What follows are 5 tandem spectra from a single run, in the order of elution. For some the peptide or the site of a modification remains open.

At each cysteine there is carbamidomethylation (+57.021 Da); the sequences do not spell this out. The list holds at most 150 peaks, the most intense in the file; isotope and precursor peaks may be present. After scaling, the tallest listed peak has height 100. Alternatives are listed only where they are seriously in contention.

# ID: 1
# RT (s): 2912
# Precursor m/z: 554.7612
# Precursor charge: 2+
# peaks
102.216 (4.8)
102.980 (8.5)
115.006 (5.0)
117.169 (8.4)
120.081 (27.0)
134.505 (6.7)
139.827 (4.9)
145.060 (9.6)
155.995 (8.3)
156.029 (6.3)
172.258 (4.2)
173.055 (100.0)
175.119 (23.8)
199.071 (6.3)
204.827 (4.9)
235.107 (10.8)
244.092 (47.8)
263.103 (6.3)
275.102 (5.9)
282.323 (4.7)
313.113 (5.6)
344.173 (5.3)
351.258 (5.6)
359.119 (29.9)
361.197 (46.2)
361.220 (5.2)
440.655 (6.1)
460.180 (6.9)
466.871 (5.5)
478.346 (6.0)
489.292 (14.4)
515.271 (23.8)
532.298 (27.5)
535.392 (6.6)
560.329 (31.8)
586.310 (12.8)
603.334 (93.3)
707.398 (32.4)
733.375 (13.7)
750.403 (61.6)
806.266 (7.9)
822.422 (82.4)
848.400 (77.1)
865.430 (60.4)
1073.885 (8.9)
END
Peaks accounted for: y1 175.119, y2 361.197, y3 532.298, y4 603.334, y5 750.403, y6 865.430, b2 173.055, b3 244.092, b4 359.119, y2-NH3 344.173, y3-NH3 515.271, y4-NH3 586.310, y5-NH3 733.375, y6-NH3 848.400, a2 145.060, int(DF-CO) 235.107, int(DF) 263.103, imm F 120.081
Call: DGADFAK[+43.0058]WR, strong
Modified residues: carbamylation on K7
Mass error: -1.7 ppm
Cleavages seen: 7 of 8
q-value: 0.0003
Neutral mass: 1107.508 Da

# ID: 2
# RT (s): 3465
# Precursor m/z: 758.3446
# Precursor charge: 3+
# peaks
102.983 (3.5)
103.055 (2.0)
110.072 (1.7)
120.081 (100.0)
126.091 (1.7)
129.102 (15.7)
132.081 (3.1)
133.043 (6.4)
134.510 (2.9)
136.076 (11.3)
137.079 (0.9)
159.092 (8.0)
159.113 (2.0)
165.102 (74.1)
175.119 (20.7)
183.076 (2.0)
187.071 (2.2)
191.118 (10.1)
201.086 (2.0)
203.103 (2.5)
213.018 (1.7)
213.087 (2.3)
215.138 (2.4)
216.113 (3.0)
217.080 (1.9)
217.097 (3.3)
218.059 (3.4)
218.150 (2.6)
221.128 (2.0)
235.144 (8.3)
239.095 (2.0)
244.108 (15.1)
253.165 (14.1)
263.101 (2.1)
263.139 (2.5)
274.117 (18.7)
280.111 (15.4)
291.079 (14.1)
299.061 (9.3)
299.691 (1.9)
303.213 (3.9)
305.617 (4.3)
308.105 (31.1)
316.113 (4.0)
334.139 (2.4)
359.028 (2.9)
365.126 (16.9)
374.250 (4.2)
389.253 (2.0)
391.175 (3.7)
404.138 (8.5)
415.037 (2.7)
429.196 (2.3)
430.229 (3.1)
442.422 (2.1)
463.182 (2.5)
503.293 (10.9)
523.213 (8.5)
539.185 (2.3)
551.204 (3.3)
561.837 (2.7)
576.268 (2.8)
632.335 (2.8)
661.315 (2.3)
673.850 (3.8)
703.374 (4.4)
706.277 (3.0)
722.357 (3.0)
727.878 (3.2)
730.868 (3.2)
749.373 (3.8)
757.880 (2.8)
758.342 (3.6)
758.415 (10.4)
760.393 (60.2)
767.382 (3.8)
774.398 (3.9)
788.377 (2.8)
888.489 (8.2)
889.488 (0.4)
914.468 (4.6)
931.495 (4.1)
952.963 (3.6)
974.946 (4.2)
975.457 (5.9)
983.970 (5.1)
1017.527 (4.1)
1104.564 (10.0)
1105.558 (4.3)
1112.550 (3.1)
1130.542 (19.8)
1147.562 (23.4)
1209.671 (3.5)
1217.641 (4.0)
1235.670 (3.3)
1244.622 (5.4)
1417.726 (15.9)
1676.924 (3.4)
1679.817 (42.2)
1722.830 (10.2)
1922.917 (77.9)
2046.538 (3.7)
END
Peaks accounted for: no assignments
Call: no confident match
Neutral mass: 2272.012 Da

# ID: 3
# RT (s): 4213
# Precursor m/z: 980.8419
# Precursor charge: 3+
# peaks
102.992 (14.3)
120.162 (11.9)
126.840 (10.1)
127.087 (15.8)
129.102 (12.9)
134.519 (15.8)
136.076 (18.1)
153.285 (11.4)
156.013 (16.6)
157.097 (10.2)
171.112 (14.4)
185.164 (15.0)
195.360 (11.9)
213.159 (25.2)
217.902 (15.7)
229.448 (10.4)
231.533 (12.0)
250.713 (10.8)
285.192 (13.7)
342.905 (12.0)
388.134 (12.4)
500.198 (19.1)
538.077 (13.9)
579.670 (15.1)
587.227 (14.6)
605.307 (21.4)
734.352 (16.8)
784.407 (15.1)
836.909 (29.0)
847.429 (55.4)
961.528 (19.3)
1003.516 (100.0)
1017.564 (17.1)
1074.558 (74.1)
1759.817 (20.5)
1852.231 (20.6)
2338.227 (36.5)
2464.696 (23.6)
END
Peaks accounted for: y5 605.307, y6 734.352, y7 847.429, y9 1003.516, y10 1074.558, y16++ 836.909, b2 213.159, y1-H2O 129.102, a2 185.164, int(GV) 157.097, int(VA) 171.112, int(EEE) 388.134, int(PSAED) 500.198, imm Y 136.076
Call: VLEEELLALK[+42.0106]SPSAEDVAGVLESYHAK selected as M+1, strong
Modified residues: acetylation on K10
Cleavages seen: 7 of 26
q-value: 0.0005
Neutral mass: 2939.504 Da (M+1 peak)

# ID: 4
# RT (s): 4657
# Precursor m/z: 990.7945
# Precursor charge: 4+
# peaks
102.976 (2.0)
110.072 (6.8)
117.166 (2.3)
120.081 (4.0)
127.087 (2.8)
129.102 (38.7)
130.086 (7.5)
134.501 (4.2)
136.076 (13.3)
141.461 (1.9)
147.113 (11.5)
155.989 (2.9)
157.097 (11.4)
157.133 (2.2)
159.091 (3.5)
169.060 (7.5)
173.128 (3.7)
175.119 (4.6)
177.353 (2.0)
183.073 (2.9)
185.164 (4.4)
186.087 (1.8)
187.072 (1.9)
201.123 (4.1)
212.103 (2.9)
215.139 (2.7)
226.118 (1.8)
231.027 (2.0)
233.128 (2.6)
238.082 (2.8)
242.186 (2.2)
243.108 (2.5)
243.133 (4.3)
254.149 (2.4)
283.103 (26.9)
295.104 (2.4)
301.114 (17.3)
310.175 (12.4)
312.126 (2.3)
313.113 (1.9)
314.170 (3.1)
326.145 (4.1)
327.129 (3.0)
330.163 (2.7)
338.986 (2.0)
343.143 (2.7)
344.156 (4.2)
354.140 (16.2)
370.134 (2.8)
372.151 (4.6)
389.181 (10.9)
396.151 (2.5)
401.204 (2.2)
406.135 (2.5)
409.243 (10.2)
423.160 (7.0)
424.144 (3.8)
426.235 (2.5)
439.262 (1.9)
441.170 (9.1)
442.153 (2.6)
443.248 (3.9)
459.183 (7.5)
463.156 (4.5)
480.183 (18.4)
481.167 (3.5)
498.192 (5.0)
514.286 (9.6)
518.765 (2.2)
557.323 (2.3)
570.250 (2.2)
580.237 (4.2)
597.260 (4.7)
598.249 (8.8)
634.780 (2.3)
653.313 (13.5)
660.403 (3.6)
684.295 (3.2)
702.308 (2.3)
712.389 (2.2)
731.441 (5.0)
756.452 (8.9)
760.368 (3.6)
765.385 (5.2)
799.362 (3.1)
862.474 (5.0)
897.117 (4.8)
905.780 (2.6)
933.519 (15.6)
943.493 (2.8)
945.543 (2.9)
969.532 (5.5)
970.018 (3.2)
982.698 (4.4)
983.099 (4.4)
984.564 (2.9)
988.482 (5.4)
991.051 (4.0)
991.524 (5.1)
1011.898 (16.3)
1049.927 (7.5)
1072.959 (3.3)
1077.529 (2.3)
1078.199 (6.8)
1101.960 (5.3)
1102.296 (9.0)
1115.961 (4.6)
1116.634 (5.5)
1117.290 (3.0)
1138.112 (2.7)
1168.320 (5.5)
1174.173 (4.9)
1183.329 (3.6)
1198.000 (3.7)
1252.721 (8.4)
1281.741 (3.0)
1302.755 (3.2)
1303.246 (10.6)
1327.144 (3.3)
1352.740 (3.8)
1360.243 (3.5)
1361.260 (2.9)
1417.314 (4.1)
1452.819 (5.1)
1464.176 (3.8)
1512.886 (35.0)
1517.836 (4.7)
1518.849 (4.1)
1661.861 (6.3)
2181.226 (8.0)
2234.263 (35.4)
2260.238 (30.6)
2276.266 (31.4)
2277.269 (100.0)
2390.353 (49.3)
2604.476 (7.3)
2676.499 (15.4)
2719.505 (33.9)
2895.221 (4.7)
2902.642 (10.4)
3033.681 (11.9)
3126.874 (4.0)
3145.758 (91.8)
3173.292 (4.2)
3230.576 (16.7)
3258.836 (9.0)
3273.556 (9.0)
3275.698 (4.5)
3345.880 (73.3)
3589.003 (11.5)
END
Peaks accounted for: no assignments
Call: unassigned
Neutral mass: 3959.149 Da

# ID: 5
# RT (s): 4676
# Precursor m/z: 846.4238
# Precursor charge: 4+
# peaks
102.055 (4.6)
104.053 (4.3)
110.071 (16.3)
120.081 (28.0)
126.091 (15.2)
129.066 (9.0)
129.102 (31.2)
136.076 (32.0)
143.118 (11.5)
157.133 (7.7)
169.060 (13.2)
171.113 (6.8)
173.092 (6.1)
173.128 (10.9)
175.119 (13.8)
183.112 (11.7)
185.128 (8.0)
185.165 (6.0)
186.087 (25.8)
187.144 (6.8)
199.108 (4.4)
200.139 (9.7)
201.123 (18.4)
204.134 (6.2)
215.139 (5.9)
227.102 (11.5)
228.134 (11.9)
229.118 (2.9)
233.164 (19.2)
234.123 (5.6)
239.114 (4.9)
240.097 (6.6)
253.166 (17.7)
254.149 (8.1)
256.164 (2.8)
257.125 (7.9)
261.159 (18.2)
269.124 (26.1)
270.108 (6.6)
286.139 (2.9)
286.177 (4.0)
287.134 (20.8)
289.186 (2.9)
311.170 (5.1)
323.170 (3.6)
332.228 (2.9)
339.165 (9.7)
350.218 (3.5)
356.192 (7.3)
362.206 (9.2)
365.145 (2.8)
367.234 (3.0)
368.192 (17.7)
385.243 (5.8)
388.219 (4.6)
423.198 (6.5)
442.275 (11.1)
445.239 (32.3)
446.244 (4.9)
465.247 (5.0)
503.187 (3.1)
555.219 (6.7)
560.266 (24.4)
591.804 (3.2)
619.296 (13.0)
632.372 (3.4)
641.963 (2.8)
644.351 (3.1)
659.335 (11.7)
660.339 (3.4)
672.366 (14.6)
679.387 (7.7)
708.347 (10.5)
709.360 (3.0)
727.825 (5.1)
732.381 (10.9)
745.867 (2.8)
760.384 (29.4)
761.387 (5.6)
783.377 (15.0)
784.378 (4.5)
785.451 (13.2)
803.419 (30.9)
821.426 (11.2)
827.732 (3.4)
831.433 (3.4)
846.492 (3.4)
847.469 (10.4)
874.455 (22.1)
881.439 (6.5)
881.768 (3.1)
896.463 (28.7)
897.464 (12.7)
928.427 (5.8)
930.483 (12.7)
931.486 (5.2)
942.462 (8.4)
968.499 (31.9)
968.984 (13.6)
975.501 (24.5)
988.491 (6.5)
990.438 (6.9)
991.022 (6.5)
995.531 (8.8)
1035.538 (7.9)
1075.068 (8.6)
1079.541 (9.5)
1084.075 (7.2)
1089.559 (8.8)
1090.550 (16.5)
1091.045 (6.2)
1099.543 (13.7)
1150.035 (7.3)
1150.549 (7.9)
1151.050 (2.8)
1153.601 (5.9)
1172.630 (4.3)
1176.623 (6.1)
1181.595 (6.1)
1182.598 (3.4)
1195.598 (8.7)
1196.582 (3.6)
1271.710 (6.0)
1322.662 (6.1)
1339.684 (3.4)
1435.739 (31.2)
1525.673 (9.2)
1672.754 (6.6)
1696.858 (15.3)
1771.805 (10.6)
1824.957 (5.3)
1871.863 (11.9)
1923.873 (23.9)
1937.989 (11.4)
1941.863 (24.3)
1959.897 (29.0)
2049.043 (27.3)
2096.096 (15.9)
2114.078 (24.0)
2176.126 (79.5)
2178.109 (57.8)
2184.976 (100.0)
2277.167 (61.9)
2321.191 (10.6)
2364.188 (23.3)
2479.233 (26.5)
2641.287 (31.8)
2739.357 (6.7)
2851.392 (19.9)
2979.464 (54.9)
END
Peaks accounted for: y1 175.119, y5 708.347, y6 821.426, y7 968.499, y8 1099.543, y11++ 760.384, y15++ 968.984, y18 2178.109, y18++ 1089.559, y19 2277.167, y20 2364.188, y22 2641.287, b2 186.087, b3 287.134, y5-CH4SO 644.351, y6-H2O 803.419, y8-CH4SO 1035.538, y18-CH4SO 2114.078, y24-NH3 2851.392, y25-NH3 2979.464, b2-NH3 169.060, b3-H2O 269.124, b3-NH3 270.108, b4-H2O 368.192, int(VGA) 228.134, int(ALA) 256.164, int(VQQ) 356.192, int(YNS) 365.145, imm E 102.055, imm M 104.053, imm F 120.081, imm Y 136.076
Call: GQTVQQVYNSVGALAKSMYEKMFLWM[+15.9949]VTR selected as M+1, strong
Modified residues: oxidation on M26
Cleavages seen: 13 of 28
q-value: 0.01
Neutral mass: 3381.666 Da (M+1 peak)

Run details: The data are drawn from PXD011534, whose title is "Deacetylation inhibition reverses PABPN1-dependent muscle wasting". The sample comes from Mus musculus. The digestion used trypsin. Analysis was carried out on Q Exactive.